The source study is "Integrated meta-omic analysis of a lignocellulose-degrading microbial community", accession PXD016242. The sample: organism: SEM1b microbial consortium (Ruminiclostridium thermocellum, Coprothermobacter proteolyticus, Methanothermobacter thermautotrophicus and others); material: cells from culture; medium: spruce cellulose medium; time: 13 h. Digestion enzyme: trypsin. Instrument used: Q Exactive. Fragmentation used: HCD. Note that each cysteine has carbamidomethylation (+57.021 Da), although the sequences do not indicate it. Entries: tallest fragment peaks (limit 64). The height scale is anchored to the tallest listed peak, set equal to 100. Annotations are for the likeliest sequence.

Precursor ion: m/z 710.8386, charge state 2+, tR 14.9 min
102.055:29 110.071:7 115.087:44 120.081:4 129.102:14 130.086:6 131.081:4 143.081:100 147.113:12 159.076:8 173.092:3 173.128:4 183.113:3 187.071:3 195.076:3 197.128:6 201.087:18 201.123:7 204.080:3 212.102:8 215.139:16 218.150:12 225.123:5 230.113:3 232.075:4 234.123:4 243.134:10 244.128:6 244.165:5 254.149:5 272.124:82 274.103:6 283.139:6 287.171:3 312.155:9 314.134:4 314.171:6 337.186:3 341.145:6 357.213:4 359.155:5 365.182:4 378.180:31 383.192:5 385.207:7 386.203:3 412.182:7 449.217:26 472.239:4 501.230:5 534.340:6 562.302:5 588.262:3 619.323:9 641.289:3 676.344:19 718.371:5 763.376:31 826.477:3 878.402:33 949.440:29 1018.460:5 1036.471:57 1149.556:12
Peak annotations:
147.113  y1 +K
218.150  y2 +A
378.180  y3 +C
449.217  y4 +A
562.302  y5 +L
619.323  y6 +G
676.344  y7 +G
763.376  y8 +S
878.402  y9 +D
949.440  y10 +A
1036.471  y11 +S
1149.556  y12 +L
143.081  b2 +AA
272.124  b3 +E
385.207  b4 +L
472.239  b5 +S
129.102  y1-18
130.086  y1-17
201.123  y2-17
1018.460  y11-18
115.087  a2
244.128  a3
357.213  a4
131.081  int SA-28
159.076  int SA
173.092  int AE-28
187.071  int AD
201.087  int AE
204.080  int AC-28
215.139  int EL-28
225.123  int EL-18
232.075  int AC
243.134  int EL
274.103  int SAD
314.171  int AEL
102.055  E immonium
Potential peptides:
1. AAELSADSGGLACAK - 99%
Molecular formula: C57H97N17O23S; Bonds covered: 13 of 14; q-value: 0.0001; Organism: Acetivibrio thermocellus; Order not shown by the fragments: none